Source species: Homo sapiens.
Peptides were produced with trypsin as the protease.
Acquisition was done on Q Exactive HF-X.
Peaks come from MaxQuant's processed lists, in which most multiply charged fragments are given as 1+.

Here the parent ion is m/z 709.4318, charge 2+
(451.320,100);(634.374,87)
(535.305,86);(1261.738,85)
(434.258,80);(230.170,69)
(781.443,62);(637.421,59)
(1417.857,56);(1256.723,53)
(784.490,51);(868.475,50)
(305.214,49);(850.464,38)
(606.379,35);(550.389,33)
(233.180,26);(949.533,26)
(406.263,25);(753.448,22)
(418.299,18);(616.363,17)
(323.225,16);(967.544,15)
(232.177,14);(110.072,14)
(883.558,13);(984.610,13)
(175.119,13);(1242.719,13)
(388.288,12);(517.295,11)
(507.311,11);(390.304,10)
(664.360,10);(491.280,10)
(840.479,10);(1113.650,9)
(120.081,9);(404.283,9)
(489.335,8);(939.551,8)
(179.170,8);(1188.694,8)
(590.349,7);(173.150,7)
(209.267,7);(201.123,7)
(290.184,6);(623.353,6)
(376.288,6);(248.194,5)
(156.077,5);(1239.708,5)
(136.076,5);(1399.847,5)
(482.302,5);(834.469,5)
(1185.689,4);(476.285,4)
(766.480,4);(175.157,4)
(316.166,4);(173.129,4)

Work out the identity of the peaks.
immonium F (120.081) | int(TV-CO) (173.129) | int(TV) (201.123) | tag ion (305.214) | a1 (406.263) | b1 (434.258) | y1 (451.320) | a2 (507.311) | b2-H2O (517.295) | b2 (535.305) | y2 (550.389) | a3 (606.379) | b3-H2O (616.363) | b3 (634.374) | y3 (637.421) | a4 (753.448) | y4-H2O (766.480) | b4 (781.443) | y4 (784.490) | a5 (840.479) | b5-H2O (850.464) | b5 (868.475) | y5 (883.558) | a6 (939.551) | b6-H2O (949.533) | b6 (967.544) | y6 (984.610) | parent (1417.857)

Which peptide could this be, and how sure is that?
[+304.2071]-ETVFSVK[+304.2071] 99%

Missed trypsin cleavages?
None present.